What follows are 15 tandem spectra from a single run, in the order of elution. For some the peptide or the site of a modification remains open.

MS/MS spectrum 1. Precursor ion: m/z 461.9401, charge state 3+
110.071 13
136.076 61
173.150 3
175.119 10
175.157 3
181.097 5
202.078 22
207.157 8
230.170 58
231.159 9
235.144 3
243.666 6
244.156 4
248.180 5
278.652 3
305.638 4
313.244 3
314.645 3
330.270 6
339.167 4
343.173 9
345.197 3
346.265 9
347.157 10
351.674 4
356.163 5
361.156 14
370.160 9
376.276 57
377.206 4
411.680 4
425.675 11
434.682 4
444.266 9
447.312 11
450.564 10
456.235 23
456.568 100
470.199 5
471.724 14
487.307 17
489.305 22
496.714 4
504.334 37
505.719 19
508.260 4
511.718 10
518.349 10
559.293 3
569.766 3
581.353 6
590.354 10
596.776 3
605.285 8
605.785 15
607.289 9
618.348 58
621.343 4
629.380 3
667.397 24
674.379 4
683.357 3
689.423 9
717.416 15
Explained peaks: 376.28 -> y1 | 504.33 -> y2 | 667.40 -> y3 | 489.31 -> b2 | 618.35 -> b3 | 717.42 -> b4 | 487.31 -> y2-NH3 | 244.16 -> y2-NH3++ | 330.27 -> a1 | 590.35 -> a3 | 689.42 -> a4 | 136.08 -> immonium Y | 230.17 -> tag ion
Putative peptide: K(+229.16)MEVYQK(+229.16)
Assignment confidence: 75%

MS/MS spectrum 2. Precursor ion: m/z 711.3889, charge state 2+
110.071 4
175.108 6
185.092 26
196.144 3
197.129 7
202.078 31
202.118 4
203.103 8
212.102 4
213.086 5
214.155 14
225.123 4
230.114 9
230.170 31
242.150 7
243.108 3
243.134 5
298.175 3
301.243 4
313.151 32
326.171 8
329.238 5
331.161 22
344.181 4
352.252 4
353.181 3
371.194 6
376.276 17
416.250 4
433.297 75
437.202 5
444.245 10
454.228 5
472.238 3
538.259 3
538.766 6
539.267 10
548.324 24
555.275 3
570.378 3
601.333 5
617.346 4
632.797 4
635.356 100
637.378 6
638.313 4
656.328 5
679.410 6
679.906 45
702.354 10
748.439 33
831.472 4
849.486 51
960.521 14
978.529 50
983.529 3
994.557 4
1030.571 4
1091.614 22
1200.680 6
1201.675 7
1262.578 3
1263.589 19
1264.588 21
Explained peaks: 376.28 -> y1 | 433.30 -> y2 | 548.32 -> y3 | 635.36 -> y4 | 748.44 -> y5 | 849.49 -> y6 | 978.53 -> y7 | 1091.61 -> y8 | 203.10 -> b2 | 331.16 -> b3 | 444.25 -> b4 | 617.35 -> y4-H2O | 831.47 -> y6-H2O | 960.52 -> y7-H2O | 601.33 -> y9-H2O++ | 185.09 -> b2-H2O | 313.15 -> b3-H2O | 555.28 -> b5-H2O | 656.33 -> b6-H2O | 175.11 -> a2 | 416.25 -> a4 | 202.12 -> int TQ-CO | 212.10 -> int TQ-H2O | 214.16 -> int QI-CO | 225.12 -> int IE-H2O | 230.11 -> int TQ | 242.15 -> int QI | 243.13 -> int IE | 326.17 -> int IET-H2O | 344.18 -> int IET | 353.18 -> int QIE-H2O | 371.19 -> int QIE | 472.24 -> int TQIE | 230.17 -> tag ion
Putative peptide: TTQIETISDGK(+229.16)
Assignment confidence: 99%
Stretches of unproven order: none

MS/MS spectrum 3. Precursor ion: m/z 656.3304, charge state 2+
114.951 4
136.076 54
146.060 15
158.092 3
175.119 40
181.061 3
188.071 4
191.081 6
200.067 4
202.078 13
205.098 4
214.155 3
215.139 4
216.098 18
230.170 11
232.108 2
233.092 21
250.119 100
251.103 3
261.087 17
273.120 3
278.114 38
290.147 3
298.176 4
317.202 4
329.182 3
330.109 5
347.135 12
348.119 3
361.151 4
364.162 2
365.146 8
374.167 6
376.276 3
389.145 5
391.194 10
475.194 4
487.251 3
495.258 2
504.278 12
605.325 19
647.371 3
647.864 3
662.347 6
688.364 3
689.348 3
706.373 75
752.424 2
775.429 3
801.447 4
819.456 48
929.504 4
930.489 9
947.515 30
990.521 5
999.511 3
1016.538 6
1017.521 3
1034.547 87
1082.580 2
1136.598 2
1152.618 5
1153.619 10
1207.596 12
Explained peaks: 175.12 -> y1 | 290.15 -> y2 | 391.19 -> y3 | 504.28 -> y4 | 605.33 -> y5 | 706.37 -> y6 | 819.46 -> y7 | 947.52 -> y8 | 1034.55 -> y9 | 278.11 -> b2 | 365.15 -> b3 | 158.09 -> y1-NH3 | 273.12 -> y2-NH3 | 374.17 -> y3-NH3 | 487.25 -> y4-NH3 | 688.36 -> y6-H2O | 689.35 -> y6-NH3 | 801.45 -> y7-H2O | 929.50 -> y8-H2O | 930.49 -> y8-NH3 | 1016.54 -> y9-H2O | 1017.52 -> y9-NH3 | 261.09 -> b2-NH3 | 347.14 -> b3-H2O | 348.12 -> b3-NH3 | 475.19 -> b4-H2O | 250.12 -> a2 | 215.14 -> int IT | 216.10 -> int SQ | 233.09 -> int YS-H2O | 251.10 -> int YS | 329.18 -> int SQI | 136.08 -> immonium Y
Putative peptide: NYSQITTLTDR
Assignment confidence: 99%
Stretches of unproven order: N1-Y2

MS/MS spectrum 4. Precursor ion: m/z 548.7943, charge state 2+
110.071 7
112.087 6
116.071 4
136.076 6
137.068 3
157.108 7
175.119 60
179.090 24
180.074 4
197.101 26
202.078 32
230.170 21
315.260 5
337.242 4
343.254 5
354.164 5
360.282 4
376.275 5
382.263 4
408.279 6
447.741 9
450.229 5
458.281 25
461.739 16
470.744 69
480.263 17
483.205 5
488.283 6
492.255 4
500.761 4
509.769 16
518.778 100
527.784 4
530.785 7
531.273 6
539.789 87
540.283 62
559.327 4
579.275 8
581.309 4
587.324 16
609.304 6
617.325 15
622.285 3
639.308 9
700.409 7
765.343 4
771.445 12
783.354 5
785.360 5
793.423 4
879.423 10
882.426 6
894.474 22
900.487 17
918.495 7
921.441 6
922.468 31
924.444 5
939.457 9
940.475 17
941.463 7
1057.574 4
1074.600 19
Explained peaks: 175.12 -> y1 | 488.28 -> y4 | 639.31 -> y5 | 343.25 -> b1 | 458.28 -> b2 | 609.30 -> b3 | 793.42 -> b5 | 922.47 -> b6 | 157.11 -> y1-H2O | 622.29 -> y5-NH3 | 315.26 -> a1 | 581.31 -> a3 | 894.47 -> a6 | 539.79 -> precursor-H2O++ | 540.28 -> precursor-NH3++ | 112.09 -> immonium R-NH3 | 230.17 -> tag ion
Putative peptide: (+229.16)-IDEIAER, carrying a sodium ion in place of a proton (+21.982 Da) at an undetermined site
Assignment confidence: 90%

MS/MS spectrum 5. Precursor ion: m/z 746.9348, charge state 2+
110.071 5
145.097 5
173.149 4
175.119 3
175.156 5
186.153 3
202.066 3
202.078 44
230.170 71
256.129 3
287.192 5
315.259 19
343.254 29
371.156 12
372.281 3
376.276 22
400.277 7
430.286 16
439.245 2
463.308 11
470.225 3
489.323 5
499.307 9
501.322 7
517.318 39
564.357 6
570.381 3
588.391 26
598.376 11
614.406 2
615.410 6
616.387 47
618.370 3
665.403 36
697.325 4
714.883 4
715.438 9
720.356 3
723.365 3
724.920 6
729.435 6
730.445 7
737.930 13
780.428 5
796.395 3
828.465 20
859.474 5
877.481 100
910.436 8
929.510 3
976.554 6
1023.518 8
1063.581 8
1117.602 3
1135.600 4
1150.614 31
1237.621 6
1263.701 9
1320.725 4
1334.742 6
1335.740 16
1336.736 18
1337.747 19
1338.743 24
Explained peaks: 376.28 -> y1 | 463.31 -> y2 | 564.36 -> y3 | 665.40 -> y4 | 780.43 -> y5 | 877.48 -> y6 | 439.25 -> y6++ | 976.55 -> y7 | 1063.58 -> y8 | 1150.61 -> y9 | 343.25 -> b1 | 430.29 -> b2 | 517.32 -> b3 | 616.39 -> b4 | 828.47 -> b6 | 929.51 -> b7 | 1117.60 -> b9 | 859.47 -> y6-H2O | 499.31 -> b3-H2O | 598.38 -> b4-H2O | 315.26 -> a1 | 489.32 -> a3 | 588.39 -> a4 | 737.93 -> precursor-H2O++ | 230.17 -> tag ion
Putative peptide: (+229.16)-ISSVPDTTSK(+229.16)
Assignment confidence: 99%
Cleavage: one end was not made by the enzyme
Stretches of unproven order: none

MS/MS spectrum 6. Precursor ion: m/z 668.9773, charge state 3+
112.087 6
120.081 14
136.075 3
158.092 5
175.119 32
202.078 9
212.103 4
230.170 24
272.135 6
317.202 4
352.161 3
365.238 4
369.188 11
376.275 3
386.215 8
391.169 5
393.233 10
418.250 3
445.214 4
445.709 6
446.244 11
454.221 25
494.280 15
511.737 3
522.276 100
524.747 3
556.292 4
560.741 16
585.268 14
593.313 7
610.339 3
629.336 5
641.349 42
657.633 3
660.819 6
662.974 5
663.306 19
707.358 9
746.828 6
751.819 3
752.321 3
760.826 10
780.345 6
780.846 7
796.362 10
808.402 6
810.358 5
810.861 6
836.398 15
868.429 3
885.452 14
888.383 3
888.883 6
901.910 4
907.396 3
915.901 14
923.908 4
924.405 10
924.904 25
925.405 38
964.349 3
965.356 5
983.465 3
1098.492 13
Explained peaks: 175.12 -> y1 | 386.22 -> y3 | 629.34 -> y6 | 885.45 -> y8 | 511.74 -> y9++ | 585.27 -> y10++ | 780.35 -> y13++ | 317.20 -> b1 | 446.24 -> b2 | 593.31 -> b3 | 707.36 -> b4 | 836.40 -> b5 | 983.47 -> b6 | 158.09 -> y1-NH3 | 272.14 -> y2-NH3 | 369.19 -> y3-NH3 | 868.43 -> y8-NH3 | 418.25 -> a2 | 808.40 -> a5 | 662.97 -> precursor-H2O+++ | 663.31 -> precursor-NH3+++ | 112.09 -> immonium R-NH3 | 120.08 -> immonium F | 230.17 -> tag ion | 780.85 -> y13++ iso1
Putative peptide: (+229.16)-SEFNEFDQQGSVPNR plus a sodium ion in place of a proton (+21.982 Da), site not determined
Assignment confidence: 90%

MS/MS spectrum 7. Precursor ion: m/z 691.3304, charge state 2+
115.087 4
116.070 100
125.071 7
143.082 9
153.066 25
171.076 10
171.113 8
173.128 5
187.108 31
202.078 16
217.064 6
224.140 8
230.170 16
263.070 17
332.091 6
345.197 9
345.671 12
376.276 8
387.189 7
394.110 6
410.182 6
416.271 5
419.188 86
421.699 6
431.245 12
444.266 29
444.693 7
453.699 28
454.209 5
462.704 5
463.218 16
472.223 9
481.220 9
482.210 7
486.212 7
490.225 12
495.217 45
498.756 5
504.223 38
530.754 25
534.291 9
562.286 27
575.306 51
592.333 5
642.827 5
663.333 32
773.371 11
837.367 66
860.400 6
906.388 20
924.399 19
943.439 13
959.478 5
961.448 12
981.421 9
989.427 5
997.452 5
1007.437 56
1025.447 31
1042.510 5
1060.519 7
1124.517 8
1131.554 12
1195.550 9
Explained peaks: 116.07 -> y1 | 187.11 -> y2 | 345.20 -> b1 | 444.27 -> b2 | 575.31 -> b3 | 837.37 -> b5 | 924.40 -> b6 | 1025.45 -> b7 | 1124.52 -> b8 | 1195.55 -> b9 | 773.37 -> b5-CH4SO | 860.40 -> b6-CH4SO | 906.39 -> b6-H2O | 961.45 -> b7-CH4SO | 1007.44 -> b7-H2O | 1060.52 -> b8-CH4SO | 1131.55 -> b9-CH4SO | 416.27 -> a2 | 997.45 -> a7 | 394.11 -> int MDM(+15.99) | 230.17 -> tag ion
Putative peptide: (+229.16)-DVMDM(+15.99)STVAAP
Assignment confidence: 98%
Source protein: BON domain-containing protein (EU348_04810, A0A411DJK4)
Position in protein: 80-90
Cleavage: one end was not made by the enzyme
Stretches of unproven order: D4-M5

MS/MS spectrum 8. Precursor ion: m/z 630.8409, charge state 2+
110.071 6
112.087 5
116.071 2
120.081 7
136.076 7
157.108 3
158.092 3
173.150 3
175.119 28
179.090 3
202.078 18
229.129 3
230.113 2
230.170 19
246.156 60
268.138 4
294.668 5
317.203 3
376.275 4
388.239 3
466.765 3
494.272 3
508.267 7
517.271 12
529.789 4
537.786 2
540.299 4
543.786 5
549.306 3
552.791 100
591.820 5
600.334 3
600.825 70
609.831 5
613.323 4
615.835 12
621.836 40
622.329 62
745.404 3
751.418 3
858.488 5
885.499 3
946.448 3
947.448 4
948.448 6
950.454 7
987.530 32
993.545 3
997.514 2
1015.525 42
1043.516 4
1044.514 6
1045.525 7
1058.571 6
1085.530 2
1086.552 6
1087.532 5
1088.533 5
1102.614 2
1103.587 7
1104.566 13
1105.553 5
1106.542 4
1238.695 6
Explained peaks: 175.12 -> y1 | 246.16 -> y2 | 317.20 -> b1 | 388.24 -> b2 | 751.42 -> b5 | 1015.53 -> b7 | 157.11 -> y1-H2O | 158.09 -> y1-NH3 | 229.13 -> y2-NH3 | 997.51 -> b7-H2O | 987.53 -> a7 | 621.84 -> precursor-H2O++ | 622.33 -> precursor-NH3++ | 112.09 -> immonium R-NH3 | 136.08 -> immonium Y | 230.17 -> tag ion
Putative peptide: (+229.16)-SAISYIEAR + a sodium ion in place of a proton (+21.982 Da) (site open)
Assignment confidence: 90%
Source protein: Enolase (eno, A0AAD0YXQ1)
Position in protein: 2-10

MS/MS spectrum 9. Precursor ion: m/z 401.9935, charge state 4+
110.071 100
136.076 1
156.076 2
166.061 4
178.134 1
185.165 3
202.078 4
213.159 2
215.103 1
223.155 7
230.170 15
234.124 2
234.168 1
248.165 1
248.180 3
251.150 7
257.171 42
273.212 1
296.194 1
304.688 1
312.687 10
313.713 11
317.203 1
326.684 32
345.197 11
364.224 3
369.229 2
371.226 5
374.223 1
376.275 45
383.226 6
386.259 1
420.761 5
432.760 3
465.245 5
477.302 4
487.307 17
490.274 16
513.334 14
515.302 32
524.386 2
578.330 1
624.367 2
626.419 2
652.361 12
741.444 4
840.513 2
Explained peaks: 376.28 -> y1 | 513.33 -> y2 | 257.17 -> y2++ | 626.42 -> y3 | 313.71 -> y3++ | 741.44 -> y4 | 371.23 -> y4++ | 840.51 -> y5 | 420.76 -> y5++ | 477.30 -> y6++ | 364.22 -> y7+++ | 345.20 -> b1 | 515.30 -> b3 | 652.36 -> b4 | 326.68 -> b4++ | 383.23 -> b5++ | 432.76 -> b6++ | 490.27 -> b7++ | 317.20 -> a1 | 374.22 -> a2 | 487.31 -> a3 | 624.37 -> a4 | 185.17 -> int IV-CO | 213.16 -> int IV | 215.10 -> int VD | 223.16 -> int IH-CO | 251.15 -> int IH | 465.25 -> int HIVD | 110.07 -> immonium H | 230.17 -> tag ion
Putative peptide: (+229.16)-N(+0.98)GIHIVDLHK(+229.16)
Assignment confidence: 99%
Stretches of unproven order: G2-I3

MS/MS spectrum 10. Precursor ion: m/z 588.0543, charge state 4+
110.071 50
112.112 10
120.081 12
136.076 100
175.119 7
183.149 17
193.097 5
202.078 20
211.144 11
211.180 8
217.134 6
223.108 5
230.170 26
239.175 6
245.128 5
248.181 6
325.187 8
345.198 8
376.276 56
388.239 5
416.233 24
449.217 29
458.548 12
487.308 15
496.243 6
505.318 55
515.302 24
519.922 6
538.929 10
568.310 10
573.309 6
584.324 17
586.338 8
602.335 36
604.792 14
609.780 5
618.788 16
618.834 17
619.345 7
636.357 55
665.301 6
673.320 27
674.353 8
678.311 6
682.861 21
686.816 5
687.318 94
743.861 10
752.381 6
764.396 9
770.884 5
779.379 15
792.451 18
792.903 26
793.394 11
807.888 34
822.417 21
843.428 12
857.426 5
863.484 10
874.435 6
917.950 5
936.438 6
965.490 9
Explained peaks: none made
Putative peptide: unknown

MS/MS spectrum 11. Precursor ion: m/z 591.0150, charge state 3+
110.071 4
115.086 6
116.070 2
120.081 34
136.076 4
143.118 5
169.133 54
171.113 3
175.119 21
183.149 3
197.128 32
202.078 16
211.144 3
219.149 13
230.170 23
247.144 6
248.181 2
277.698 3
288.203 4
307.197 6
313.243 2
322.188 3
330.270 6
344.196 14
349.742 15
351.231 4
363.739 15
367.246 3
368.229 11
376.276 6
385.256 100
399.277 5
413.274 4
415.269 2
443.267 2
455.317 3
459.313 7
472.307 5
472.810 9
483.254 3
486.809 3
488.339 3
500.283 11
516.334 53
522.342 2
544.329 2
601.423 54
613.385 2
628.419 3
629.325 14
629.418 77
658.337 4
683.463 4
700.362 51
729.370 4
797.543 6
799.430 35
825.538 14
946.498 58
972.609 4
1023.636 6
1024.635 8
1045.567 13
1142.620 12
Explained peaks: 175.12 -> y1 | 288.20 -> y2 | 385.26 -> y3 | 500.28 -> y4 | 629.33 -> y5 | 700.36 -> y6 | 799.43 -> y7 | 946.50 -> y8 | 1045.57 -> y9 | 1142.62 -> y10 | 459.31 -> b2 | 516.33 -> b3 | 629.42 -> b4 | 363.74 -> b5++ | 825.54 -> b6 | 413.27 -> b6++ | 972.61 -> b7 | 486.81 -> b7++ | 367.25 -> y3-H2O | 368.23 -> y3-NH3 | 483.25 -> y4-NH3 | 330.27 -> a1 | 488.34 -> a3 | 601.42 -> a4 | 797.54 -> a6 | 143.12 -> int GL-CO | 169.13 -> int PV-CO | 171.11 -> int GL | 183.15 -> int LP-CO | 197.13 -> int PV | 211.14 -> int LP | 219.15 -> int VF-CO | 247.14 -> int VF | 344.20 -> int PVF | 443.27 -> int PVFV | 120.08 -> immonium F | 230.17 -> tag ion
Putative peptide: K(+229.16)TGLPVFVAEDPLR
Assignment confidence: 90%
Other possibilities: (+229.16)-KTGLPVFVAEDPLR, 5%
The site of the modification is ambiguous.
Stretches of unproven order: K1-T2

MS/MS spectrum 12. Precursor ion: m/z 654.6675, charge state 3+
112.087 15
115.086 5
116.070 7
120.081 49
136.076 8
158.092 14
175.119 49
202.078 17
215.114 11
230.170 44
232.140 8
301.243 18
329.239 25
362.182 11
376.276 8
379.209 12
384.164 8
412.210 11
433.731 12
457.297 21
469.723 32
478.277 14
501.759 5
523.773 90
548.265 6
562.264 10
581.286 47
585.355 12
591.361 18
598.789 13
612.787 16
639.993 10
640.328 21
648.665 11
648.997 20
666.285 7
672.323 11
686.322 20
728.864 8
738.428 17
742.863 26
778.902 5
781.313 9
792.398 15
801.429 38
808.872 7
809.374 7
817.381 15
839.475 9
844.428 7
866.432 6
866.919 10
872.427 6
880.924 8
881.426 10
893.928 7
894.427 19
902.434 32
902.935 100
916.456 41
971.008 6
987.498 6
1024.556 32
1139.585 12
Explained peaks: none made
Putative peptide: no peptide assigned

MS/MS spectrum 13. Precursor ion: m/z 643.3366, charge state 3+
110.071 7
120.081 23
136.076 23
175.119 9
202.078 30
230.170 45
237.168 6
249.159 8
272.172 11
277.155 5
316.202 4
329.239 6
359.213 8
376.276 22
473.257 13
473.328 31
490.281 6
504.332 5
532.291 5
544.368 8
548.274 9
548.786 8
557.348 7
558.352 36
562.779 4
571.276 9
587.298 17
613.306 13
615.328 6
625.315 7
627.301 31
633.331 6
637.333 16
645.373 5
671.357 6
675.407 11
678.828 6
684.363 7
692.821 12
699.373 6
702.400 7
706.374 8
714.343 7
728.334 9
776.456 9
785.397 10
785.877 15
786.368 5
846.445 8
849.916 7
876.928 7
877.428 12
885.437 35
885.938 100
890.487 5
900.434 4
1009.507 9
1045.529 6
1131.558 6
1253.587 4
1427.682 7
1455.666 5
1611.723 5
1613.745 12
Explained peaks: 376.28 -> y1 | 473.33 -> y2 | 237.17 -> y2++ | 544.37 -> y3 | 675.41 -> y4 | 1131.56 -> y8 | 671.36 -> y10++ | 785.40 -> y12++ | 359.21 -> b1 | 473.26 -> b2 | 587.30 -> b3 | 1253.59 -> b9 | 1455.67 -> b11 | 1427.68 -> a11 | 637.33 -> precursor-H2O+++ | 120.08 -> immonium F | 230.17 -> tag ion
Putative peptide: (+229.16)-ENNPLSAFEMAPK(+229.16) plus a sodium ion in place of a proton (+21.982 Da), site not determined
Assignment confidence: 90%
Source protein: ATP-dependent zinc metalloprotease FtsH (hflB, A0A411DRB5)
Position in protein: 79-91

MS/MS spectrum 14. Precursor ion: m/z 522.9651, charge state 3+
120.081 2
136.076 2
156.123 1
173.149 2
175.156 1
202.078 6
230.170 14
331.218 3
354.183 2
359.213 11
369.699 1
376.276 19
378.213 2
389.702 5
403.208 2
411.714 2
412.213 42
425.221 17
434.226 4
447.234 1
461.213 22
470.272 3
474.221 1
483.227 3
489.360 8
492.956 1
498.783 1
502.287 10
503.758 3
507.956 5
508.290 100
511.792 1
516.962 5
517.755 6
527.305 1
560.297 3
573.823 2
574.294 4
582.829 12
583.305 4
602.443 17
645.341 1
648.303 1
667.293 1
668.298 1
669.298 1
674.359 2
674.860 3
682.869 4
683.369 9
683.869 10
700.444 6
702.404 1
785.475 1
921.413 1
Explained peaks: 376.28 -> y1 | 489.36 -> y2 | 602.44 -> y3 | 378.21 -> y4++ | 470.27 -> y6++ | 359.21 -> b1 | 527.31 -> b3 | 369.70 -> y4-NH3++ | 511.79 -> y7-H2O++ | 331.22 -> a1 | 516.96 -> precursor-H2O+++ | 230.17 -> tag ion
Putative peptide: (+229.16)-EPATLADLIK(+229.16) + a calcium ion in place of two protons (+37.947 Da) (site open)
Assignment confidence: 90%

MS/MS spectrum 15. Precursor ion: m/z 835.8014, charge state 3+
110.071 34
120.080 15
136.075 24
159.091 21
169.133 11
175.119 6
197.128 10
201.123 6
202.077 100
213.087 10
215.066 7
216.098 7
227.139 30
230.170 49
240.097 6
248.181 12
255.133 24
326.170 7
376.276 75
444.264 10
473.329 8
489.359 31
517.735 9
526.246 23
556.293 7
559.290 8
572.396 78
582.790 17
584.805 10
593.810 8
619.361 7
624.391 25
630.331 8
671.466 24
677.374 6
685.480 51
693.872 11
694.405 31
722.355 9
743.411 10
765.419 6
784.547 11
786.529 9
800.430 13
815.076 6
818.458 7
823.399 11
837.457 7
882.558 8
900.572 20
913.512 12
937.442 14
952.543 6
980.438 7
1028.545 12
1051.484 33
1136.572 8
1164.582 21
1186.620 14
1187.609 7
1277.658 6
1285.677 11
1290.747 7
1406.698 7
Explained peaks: 376.28 -> y1 | 572.40 -> y3 | 685.48 -> y4 | 630.33 -> b4 | 743.41 -> b5 | 800.43 -> b6 | 913.51 -> b7 | 1028.55 -> b8 | 1186.62 -> b10 | 1285.68 -> b11 | 230.17 -> tag ion
Putative peptide: (+229.16)-GLDDLGLDTGVTC(+57.02)SAIIPVK(+229.16) isolated at M+3
Assignment confidence: 99%
Source protein: Aminotransferase class I/II-fold pyridoxal phosphate-dependent enzyme (EU348_21135, A0A411DT26)
Position in protein: 331-350
Stretches of unproven order: G1-D4, T9-G10, T12-I16, P18-V19

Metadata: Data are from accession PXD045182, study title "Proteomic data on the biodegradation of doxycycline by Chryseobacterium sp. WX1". Origin (species): Chryseobacterium sp. P567. Sample conditions: strain: WX1; material: cells; time: 24 h; medium: doxycycline degradation medium. Protease: trypsin. Measured on Orbitrap Exploris 480 (HCD).